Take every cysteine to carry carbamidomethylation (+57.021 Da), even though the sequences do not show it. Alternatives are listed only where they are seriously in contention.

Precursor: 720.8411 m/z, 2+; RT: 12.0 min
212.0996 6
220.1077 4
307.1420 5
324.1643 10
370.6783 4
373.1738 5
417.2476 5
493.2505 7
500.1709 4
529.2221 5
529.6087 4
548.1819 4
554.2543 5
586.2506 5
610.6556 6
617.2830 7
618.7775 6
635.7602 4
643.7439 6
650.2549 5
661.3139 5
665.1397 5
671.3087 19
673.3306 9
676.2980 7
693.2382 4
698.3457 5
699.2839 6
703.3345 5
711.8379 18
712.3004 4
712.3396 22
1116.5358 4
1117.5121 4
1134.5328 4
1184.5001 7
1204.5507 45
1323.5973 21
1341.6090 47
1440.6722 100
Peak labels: y2 +CK = 307.1420, y4 +SV = 493.2505, y10 = 1117.5121, y11 +S = 1204.5507, y12 +H = 1341.6090, y12(2+) = 671.3087, b3 +VHS = 324.1643, b6 +FTT = 673.3306, b11 = 1134.5328, y12-18 = 1323.5973, b11-18 = 1116.5358, precursor-18(2+) = 711.8379, precursor-17(2+) = 712.3396, precursor = 1440.6722
Peptide matches:
* VHSFTTTSSSVCK (0.99)
Modified residues: only the fixed ones
Precursor mass error: -2.7 ppm
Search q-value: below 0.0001
Precursor neutral mass: 1439.668 Da
Residues the ladder does not order: F4-T6, T7-S9, S10-V11, C12-K13

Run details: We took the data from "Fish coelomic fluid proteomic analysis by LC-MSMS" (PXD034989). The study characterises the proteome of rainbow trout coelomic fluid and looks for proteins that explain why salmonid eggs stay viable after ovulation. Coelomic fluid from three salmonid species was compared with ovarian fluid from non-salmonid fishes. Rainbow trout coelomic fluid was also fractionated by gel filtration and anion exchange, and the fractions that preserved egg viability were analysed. The digestion used trypsin. Acquisition instrument: timsTOF Pro.